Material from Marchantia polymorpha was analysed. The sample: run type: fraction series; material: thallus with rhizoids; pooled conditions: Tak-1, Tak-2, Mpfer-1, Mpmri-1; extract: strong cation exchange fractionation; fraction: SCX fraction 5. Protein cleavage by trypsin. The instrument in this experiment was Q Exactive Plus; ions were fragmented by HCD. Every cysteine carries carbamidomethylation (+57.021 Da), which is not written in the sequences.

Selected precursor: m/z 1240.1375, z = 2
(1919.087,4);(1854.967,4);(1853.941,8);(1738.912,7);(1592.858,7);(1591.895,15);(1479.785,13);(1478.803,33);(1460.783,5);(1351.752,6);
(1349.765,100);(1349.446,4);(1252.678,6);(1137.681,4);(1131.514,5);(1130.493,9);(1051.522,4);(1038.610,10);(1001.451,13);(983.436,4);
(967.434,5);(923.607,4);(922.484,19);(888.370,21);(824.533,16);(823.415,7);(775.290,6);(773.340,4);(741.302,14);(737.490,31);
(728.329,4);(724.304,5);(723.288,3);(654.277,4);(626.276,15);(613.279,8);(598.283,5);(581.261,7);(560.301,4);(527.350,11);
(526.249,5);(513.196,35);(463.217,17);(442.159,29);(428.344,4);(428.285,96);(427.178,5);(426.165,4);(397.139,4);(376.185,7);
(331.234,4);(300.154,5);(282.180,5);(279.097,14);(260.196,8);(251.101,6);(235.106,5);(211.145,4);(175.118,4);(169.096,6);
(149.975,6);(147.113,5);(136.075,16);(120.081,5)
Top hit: DYYALDFLEPDVDVSPIVPALK
Assignment confidence: high
Modified residues: none | Chemical formula: C117H175N23O36 | Calculated monoisotopic mass: 2478.2570 Da | Precursor error: +1.4 ppm | Intensity explained: 79% | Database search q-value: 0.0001 | Source protein: Protein kinase domain-containing protein (AXG93_1847s1390, A0A176VIR0) | Protein's organism: Marchantia polymorpha | Order not shown by the fragments: D1-Y2, P10-D11, D13-V14, P16-I17
Matched peaks: 1349.77 = y13 | 428.29 = y4 | 513.20 = b4 | 1478.80 = y14 | 737.49 = y7 | 442.16 = b3 | 888.37 = b7 | 463.22 = YALD internal | 136.08 = Y immonium | 824.53 = y8 | 1591.90 = y15 | 626.28 = b5 | 741.30 = b6 | 279.10 = b2 | 1001.45 = b8 | 527.35 = y5 | 1038.61 = y10 | 1130.49 = b9 | 260.20 = y2 | 613.28 = PDVDVS internal | 376.19 = LDF internal | 169.10 = PA internal | 251.10 = a2 | 427.18 = PDVD internal | 235.11 = YA internal | 1460.78 = y14-H2O | 120.08 = F immonium | 300.15 = ALD internal | 598.28 = a5 | 526.25 = PDVDV internal | 282.18 = PAL internal | 147.11 = y1 | 983.44 = b8-H2O | 331.23 = y3 | 211.15 = PI internal | 1137.68 = y11 | 723.29 = b6-H2O